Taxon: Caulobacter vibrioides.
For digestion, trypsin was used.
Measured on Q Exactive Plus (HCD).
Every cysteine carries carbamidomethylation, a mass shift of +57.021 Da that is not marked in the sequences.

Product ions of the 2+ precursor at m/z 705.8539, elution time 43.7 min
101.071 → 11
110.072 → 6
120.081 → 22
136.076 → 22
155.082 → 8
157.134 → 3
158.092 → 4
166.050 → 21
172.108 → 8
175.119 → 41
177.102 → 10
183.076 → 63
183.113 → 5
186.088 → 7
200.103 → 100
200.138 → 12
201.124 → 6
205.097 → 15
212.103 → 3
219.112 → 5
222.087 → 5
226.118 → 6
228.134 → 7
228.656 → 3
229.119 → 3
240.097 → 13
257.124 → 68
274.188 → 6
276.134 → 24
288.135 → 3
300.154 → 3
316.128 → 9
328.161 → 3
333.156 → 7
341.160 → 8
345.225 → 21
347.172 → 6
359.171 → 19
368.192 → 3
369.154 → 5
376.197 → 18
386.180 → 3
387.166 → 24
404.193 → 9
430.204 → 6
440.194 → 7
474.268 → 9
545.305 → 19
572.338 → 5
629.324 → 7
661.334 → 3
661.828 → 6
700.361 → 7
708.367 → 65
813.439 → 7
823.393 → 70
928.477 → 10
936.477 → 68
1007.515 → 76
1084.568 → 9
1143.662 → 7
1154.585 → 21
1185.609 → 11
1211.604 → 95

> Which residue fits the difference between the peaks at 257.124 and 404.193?
For a gap of 147.069, the match is phenylalanine (F), with residue mass 147.068.

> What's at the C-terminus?
Arginine (R).

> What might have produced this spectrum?
1. AQGFALDYAEAVR [very high, 99%]

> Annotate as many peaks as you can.
- b2, 200.103
- y11, 1211.604
- y9, 1007.515
- y7, 823.393
- b3, 257.124
- y8, 936.477
- y6, 708.367
- b2-NH3, 183.076
- y1, 175.119
- internal GFA, 276.134
- b4-NH3, 387.166
- Imm-F, 120.081
- Imm-Y, 136.076
- y10, 1154.585
- y3, 345.225
- y5, 545.305
- a4, 376.197
- internal GF, 205.097
- b3-NH3, 240.097
- Imm-Q, 101.071
- internal GF-CO, 177.102
- b4, 404.193
- y4, 474.268
- a2, 172.108
- internal QG, 186.088
- internal QGF, 333.156
- internal LD-CO, 201.124
- y12-NH3²⁺, 661.828
- y2, 274.188
- internal FA, 219.112
- y1-NH3, 158.092
- internal LD, 229.119
- y12-H2O²⁺, 661.334
- b4-H2O, 386.180
- internal ALD, 300.154

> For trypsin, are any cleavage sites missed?
Zero.

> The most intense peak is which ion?
The ion b2 gives the peak at m/z 200.103; it corresponds to the first 2 residues (AQ), charge 1+.

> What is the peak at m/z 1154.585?
m/z 1154.585 is assigned as y10, that is, the last 10 residues (FALDYAEAVR), charge 1+.

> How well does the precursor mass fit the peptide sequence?
The error is -0.5 ppm relative to the theoretical m/z of 705.8542.